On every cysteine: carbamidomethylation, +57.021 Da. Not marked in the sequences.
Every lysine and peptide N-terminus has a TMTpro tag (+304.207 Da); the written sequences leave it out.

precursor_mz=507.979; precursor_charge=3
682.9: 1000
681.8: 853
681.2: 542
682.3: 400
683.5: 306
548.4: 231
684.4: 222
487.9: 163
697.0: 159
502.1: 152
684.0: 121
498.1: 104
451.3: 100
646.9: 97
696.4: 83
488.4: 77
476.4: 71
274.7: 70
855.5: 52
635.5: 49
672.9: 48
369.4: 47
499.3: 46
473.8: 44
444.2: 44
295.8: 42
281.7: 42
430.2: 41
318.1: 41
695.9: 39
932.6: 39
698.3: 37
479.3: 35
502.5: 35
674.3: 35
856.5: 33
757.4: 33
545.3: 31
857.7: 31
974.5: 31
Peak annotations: 548.4 y2+, 487.9 b6++, 502.1 p-H2O+++, 451.3 y1+, 274.7 y2++, 635.5 y3+, 444.2 b5++, 295.8 b2++, 932.6 y6+, 757.4 b4-NH3+, 974.5 b6+
Sequence: REPSLSPK
Posterior probability: 90%
PTMs: only the fixed ones
Calculated monoisotopic mass: 1520.9172 Da
Matched intensity: 17%
Protein match: Complement decay-accelerating factor (CD55, P08174)
Residues: 135-142
Neutral mass: 1520.915 Da

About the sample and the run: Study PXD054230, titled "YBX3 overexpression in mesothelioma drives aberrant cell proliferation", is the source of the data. Sample source (organism): Homo sapiens. The sample: material: cultured cells; extract: OOPS interface (RNA-bound proteins); mixed conditions: mesothelioma patient-derived cell lines 7T, 8T, 13T and healthy primary control cells. Digested with trypsin. Fragmentation was carried out by CID, with Orbitrap Fusion Lumos as the instrument. Expect fragment mass errors of up to 0.5 m/z.